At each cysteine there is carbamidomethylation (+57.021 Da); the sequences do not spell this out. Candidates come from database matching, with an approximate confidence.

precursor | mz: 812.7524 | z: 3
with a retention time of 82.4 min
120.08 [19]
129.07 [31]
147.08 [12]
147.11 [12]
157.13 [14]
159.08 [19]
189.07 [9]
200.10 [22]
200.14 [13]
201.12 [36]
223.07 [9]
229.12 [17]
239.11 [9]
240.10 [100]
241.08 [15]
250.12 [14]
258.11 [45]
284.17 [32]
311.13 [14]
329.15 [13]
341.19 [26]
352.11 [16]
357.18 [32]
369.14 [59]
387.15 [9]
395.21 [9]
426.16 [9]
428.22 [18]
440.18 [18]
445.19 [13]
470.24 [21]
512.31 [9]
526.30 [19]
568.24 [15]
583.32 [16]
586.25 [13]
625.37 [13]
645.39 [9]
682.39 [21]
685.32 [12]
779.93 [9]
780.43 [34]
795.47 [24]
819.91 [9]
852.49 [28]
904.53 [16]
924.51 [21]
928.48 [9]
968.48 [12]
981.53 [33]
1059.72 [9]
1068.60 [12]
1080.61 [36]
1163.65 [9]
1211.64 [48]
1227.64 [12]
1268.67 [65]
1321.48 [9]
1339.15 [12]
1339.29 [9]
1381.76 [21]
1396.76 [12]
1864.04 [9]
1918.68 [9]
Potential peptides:
- EQEAQVEQLLGMVEGLVLEHKG - 99%
Mods: none
Formula: C105H174N28O36S
Theoretical neutral mass: 2435.2366 Da
Backbone bonds with an ion: 15 of 21
Measured neutral mass: 2435.235 Da
Residues the ladder does not order: E1-Q2, A4-Q5, E7-L9, H20-G22
Identified fragments: y3 = 341.19; y4 = 470.24; y5 = 583.32; y6 = 682.39; y7 = 795.47; y8 = 852.49; y9 = 981.53; y10 = 1080.61; y11 = 1211.64; y12 = 1268.67; y13 = 1381.76; b2 = 258.11; b3 = 387.15; b5 = 586.25; b6 = 685.32; b2-H2O = 240.10; b2-NH3 = 241.08; b3-H2O = 369.14; b4-H2O = 440.18; b5-H2O = 568.24; internal-GM = 189.07; internal-AQ = 200.10; internal-VE-CO = 201.12; internal-VE = 229.12; internal-QEA-H2O = 311.13; internal-QEA = 329.15; internal-QVE = 357.18; internal-EHK = 395.21; internal-EAQV = 428.22

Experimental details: Organism of origin: Homo sapiens. The sample: clinical group: histologically normal; time: adult; material: natural killer cells; extract: SDS-PAGE gel protein fractionation; method: gel fractionation, LTQ Orbitrap Elite; fraction: 17. The data were collected using HCD fragmentation.